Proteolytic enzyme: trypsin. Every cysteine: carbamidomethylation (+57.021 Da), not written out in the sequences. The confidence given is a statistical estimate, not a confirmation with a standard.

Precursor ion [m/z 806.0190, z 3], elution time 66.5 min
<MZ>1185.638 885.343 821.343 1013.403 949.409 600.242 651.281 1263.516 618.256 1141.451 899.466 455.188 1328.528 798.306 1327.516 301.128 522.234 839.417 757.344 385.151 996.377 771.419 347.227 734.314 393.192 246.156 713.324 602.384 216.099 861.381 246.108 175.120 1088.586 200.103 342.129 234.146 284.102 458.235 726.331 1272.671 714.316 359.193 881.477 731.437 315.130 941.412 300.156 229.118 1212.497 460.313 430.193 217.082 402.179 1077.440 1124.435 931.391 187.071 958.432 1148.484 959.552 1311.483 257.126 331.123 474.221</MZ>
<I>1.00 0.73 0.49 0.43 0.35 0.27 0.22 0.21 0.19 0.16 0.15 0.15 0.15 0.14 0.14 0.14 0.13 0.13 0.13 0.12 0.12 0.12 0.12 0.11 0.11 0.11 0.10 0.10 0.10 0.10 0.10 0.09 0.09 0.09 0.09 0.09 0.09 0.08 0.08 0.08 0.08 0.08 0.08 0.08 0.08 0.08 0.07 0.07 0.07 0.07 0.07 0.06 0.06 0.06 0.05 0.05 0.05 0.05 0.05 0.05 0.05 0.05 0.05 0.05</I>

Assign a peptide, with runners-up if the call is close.
DTWNTISSAIDAQQSM(ox)EEM(ox)AR (prob. 0.99)

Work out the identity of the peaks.
175.120 = y(1); 246.156 = y(2); 393.192 = y(3); 522.234 = y(4); 651.281 = y(5); 798.306 = y(6); 885.343 = y(7); 1013.403 = y(8); 1141.451 = y(9); 1212.497 = y(10); 1327.516 = y(11); 217.082 = b(2); 618.256 = b(5); 458.235 = y(4)-CH4SO; 734.314 = y(6)-CH4SO; 821.343 = y(7)-CH4SO; 949.409 = y(8)-CH4SO; 996.377 = y(8)-NH3; 1124.435 = y(9)-NH3; 941.412 = y(17)-H2O++; 385.151 = b(3)-H2O; 600.242 = b(5)-H2O; 713.324 = b(6)-H2O; 714.316 = b(6)-NH3; 958.432 = b(9)-H2O; 246.108 = internal SSA; 300.156 = internal AID; 315.130 = internal DAQ; 359.193 = internal ISSA; 402.179 = internal TWN; 1328.528 = y(11) 13C
Probable second peptide in the scan: EATKEIVGAASSSPEDLEAAILSK, 3+, precursor 806.09. Ions: 234.146 = y(2); 347.227 = y(3); 460.313 = y(4); 602.384 = y(6); 771.419 = b(7); 1088.586 = y(10); 1185.638 = y(11); 1272.671 = y(12)